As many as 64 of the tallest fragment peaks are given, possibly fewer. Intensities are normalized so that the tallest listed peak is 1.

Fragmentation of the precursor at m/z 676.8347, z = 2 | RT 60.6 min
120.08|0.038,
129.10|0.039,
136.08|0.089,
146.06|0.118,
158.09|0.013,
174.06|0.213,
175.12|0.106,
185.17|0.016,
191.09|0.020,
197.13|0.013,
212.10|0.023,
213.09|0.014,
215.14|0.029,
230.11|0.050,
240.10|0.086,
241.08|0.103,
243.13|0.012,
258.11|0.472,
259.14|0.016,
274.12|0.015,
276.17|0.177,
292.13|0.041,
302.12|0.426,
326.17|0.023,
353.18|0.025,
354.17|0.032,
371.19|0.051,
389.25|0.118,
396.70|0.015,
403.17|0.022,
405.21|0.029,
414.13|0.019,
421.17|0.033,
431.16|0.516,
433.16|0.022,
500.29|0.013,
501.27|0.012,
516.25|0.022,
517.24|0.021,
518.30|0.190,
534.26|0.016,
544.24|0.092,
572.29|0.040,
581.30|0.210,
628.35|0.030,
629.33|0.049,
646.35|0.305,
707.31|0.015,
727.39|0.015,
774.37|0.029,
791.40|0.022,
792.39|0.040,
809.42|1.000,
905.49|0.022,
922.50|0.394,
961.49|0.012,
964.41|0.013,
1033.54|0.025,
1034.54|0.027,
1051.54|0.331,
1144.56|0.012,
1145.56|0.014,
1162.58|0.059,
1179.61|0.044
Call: (ac)-MQEIYQELTR (confidence 99%)
Molecular formula: C58H93N15O20S
Calculated mass: 1351.6442 Da
Matched intensity: 92%
Fragment annotation: 809.42 = y6; 431.16 = b3; 258.11 = int. QE; 302.12 = b2; 922.50 = y7; 1051.54 = y8; 646.35 = y5; 174.06 = b1; 581.30 = y9-H2O++; 518.30 = y4; 276.17 = y2; 389.25 = y3; 146.06 = a1; 175.12 = y1; 544.24 = b4; 136.08 = immonium Y; 240.10 = int. QE-H2O; 1162.58 = y9-NH3; 371.19 = int. QEI; 230.11 = int. QE-CO; 629.33 = y5-NH3; 1179.61 = y9; 292.13 = int. YQ; 792.39 = y6-NH3; 421.17 = int. YQE; 628.35 = y5-H2O; 215.14 = int. LT; 405.21 = y6++; 1034.54 = y8-H2O isotope; 353.18 = int. QEI-H2O; 1033.54 = y8-H2O; 791.40 = y6-H2O; 516.25 = a4; 403.17 = a3; 414.13 = b3-NH3; 534.26 = int. QEIY; 259.14 = y2-NH3; 396.70 = y6-NH3++; 274.12 = a2; 707.31 = b5; 500.29 = y4-H2O; 197.13 = int. LT-H2O; 158.09 = y1-NH3; 964.41 = b7; 243.13 = int. EI

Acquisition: This sample is of Homo sapiens origin. The digesting enzyme was trypsin. Precursor fragmentation: HCD.